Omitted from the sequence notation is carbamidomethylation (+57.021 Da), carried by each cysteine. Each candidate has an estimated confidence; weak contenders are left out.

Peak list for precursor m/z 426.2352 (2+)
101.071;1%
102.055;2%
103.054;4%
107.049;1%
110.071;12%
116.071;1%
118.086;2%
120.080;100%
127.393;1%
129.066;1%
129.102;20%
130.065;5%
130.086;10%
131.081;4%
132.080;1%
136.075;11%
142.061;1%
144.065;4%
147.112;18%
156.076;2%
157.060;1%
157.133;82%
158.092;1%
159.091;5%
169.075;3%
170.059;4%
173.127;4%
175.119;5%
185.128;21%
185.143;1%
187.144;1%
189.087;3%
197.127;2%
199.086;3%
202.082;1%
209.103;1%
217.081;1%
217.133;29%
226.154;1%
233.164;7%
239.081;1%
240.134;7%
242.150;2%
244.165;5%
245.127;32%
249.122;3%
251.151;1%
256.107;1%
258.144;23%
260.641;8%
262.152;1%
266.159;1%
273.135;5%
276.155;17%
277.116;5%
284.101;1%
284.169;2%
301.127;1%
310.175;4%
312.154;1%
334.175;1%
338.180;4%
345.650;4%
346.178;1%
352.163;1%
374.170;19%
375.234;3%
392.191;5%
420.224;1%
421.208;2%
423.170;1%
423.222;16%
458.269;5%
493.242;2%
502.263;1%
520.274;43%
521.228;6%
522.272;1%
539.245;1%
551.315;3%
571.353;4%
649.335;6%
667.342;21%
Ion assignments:
147.112 y1+
276.155 y2+
423.222 y3+
520.274 y4+
260.641 y4++
667.342 y5+
334.175 y5++
185.128 b2+
129.102 y1-H2O+
130.086 y1-NH3+
258.144 y2-H2O+
502.263 y4-H2O+
649.335 y5-H2O+
157.133 a2+
217.133 int FP-CO
245.127 int FP
249.122 int FE-CO
277.116 int FE
374.170 int PFE
102.055 imm E
120.080 imm F
Match: ALFPFEK
Match confidence: 98%
Could also be: none
Mods: none
Chemical formula: C43H62N8O10
Calculated mass: 850.4589 Da
Precursor error: -3.6 ppm
Intensity explained: 73%
Order not fixed by the main ion series: A1-L2

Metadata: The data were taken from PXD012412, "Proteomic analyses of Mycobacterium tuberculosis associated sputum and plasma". The study's record names Mycobacterium tuberculosis and Homo sapiens. Experimental condition: extract: FASP tryptic digest. The proteins underwent trypsin digestion. MS/MS on Q Exactive, fragmentation by HCD.